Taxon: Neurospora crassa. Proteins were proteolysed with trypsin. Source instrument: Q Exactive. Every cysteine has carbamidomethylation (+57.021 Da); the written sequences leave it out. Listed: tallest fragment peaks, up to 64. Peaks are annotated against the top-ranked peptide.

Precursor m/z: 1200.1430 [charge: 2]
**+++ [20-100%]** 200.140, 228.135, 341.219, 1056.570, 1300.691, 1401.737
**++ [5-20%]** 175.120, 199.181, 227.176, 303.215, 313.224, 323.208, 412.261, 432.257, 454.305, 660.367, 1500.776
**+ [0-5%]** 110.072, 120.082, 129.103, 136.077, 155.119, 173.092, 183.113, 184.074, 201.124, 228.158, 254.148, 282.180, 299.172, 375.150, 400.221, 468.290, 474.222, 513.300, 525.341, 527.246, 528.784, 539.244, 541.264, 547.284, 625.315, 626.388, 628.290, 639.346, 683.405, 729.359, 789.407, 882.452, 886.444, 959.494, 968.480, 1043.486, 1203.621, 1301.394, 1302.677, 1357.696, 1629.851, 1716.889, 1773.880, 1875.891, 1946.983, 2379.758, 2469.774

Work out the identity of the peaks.
175.12	y(1)
303.22	y(2)
432.26	y(3)
547.28	y(4)
660.37	y(5)
789.41	y(6)
1056.57	y(9)
1300.69	y(11)
1401.74	y(12)
1629.85	y(14)
1716.89	y(15)
228.14	b(2)
341.22	b(3)
454.31	b(4)
525.34	b(5)
626.39	b(6)
683.41	b(7)
323.21	b(3)-H2O
882.45	b(9)-NH3
200.14	a(2)
313.22	a(3)
173.09	internal AT
183.11	internal VT-H2O
199.18	internal IL-CO
201.12	internal VT
227.18	internal IL
375.15	internal TGSE
120.08	Imm-F

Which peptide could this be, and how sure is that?
NILIATGSEVTPFPGLEIDEKR [confident]